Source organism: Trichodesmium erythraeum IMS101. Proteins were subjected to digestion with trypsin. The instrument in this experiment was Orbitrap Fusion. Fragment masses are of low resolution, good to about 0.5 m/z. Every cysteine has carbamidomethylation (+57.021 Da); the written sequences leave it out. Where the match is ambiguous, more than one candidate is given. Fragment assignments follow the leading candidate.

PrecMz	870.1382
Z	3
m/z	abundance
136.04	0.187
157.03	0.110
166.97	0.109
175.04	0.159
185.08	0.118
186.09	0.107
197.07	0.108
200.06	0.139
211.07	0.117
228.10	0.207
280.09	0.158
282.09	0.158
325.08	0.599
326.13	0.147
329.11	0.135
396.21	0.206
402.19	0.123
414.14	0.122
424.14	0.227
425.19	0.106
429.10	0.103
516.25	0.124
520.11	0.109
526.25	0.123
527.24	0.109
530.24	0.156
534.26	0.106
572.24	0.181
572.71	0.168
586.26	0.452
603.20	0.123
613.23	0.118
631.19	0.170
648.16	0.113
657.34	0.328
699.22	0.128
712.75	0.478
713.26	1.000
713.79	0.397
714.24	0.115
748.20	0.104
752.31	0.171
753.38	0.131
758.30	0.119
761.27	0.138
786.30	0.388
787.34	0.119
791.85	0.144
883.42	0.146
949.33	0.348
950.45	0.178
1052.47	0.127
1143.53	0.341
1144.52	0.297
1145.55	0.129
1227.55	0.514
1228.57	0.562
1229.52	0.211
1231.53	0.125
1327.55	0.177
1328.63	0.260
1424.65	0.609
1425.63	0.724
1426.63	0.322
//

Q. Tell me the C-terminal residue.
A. R, arginine.

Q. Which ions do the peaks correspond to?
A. 136.04: immonium Y, 175.04: y1+, 197.07: b2-H2O+, 329.11: b3+, 414.14: a4+, 424.14: b4-H2O+, 526.25: y4+, 572.24: y9++, 713.26: y12++, 752.31: y6+, 761.27: b7+, 883.42: y7+, 1143.53: y9+, 1144.52: y9+ isotope, 1327.55: y11+, 1424.65: y12+

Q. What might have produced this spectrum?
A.
#1 ITNIDGFPINVPPSPYMLLTLHR - confident, 98%

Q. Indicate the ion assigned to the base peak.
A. You are looking at y12++ at m/z 713.26, which corresponds to the last 12 residues (PPSPYMLLTLHR), charge 2+.